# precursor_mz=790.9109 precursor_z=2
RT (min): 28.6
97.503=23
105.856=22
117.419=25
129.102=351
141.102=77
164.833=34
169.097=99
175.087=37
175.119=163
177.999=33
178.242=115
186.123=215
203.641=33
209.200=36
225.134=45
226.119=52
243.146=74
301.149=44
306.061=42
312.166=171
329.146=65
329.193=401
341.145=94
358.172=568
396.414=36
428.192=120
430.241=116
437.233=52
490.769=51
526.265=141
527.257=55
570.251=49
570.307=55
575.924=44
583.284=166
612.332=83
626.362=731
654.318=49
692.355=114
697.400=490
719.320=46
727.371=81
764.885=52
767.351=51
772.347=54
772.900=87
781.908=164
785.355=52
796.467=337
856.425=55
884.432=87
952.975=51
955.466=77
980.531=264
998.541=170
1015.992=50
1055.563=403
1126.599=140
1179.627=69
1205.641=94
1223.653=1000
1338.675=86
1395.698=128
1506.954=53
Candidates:
  GKGDPAGW(ox)VAPVTPGR (high, 90%)
Mods: oxidation on W8
Calculated monoisotopic mass: 1579.8107 Da
Error: -2.2 ppm
Bond coverage: 12 of 15
Source protein: Large ribosomal subunit protein uL16 (rplP, A0A0H5B2S9)
Location: 87-102
Stretches of unproven order: G1-K2, P11-V12, P14-G15
Peak identities:
97.503=23 [?]
105.856=22 [?]
117.419=25 [?]
129.102=351 [?]
141.102=77 [?]
164.833=34 [?]
169.097=99 [b2-NH3]
175.087=37 [?]
175.119=163 [y1]
177.999=33 [?]
178.242=115 [?]
186.123=215 [b2]
203.641=33 [?]
209.200=36 [?]
225.134=45 [b3-H2O]
226.119=52 [b3-NH3]
243.146=74 [b3]
301.149=44 [int. KGD]
306.061=42 [?]
312.166=171 [y3-NH3]
329.146=65 [?]
329.193=401 [y3]
341.145=94 [b4-NH3]
358.172=568 [b4]
396.414=36 [?]
428.192=120 [int. PAGW(ox)]
430.241=116 [y4]
437.233=52 [?]
490.769=51 [y9-H2O^2+]
526.265=141 [b6]
527.257=55 [int. PAGW(ox)V]
570.251=49 [?]
570.307=55 [?]
575.924=44 [?]
583.284=166 [b7]
612.332=83 [y12^2+]
626.362=731 [y6]
654.318=49 [?]
692.355=114 [?]
697.400=490 [y7]
719.320=46 [?]
727.371=81 [?]
764.885=52 [?]
767.351=51 [b8-H2O]
772.347=54 [?]
772.900=87 [?]
781.908=164 [precursor-H2O^2+]
785.355=52 [b8]
796.467=337 [y8]
856.425=55 [a9]
884.432=87 [b9]
952.975=51 [?]
955.466=77 [b10]
980.531=264 [y9-H2O]
998.541=170 [y9]
1015.992=50 [?]
1055.563=403 [y10]
1126.599=140 [y11]
1179.627=69 [?]
1205.641=94 [y12-H2O]
1223.653=1000 [y12]
1338.675=86 [y13]
1395.698=128 [y14]
1506.954=53 [?]

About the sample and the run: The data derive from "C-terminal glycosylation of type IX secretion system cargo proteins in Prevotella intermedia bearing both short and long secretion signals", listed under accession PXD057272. Derived from Prevotella intermedia ATCC 25611 = DSM 20706. Recorded for this sample: strain: ATCC 25611; medium: brain-heart infusion and tryptic soy broth with hemin, vitamin K and cysteine; time: 24 h growth. Digestion of the proteins employed trypsin. Spectra from Orbitrap Fusion Lumos.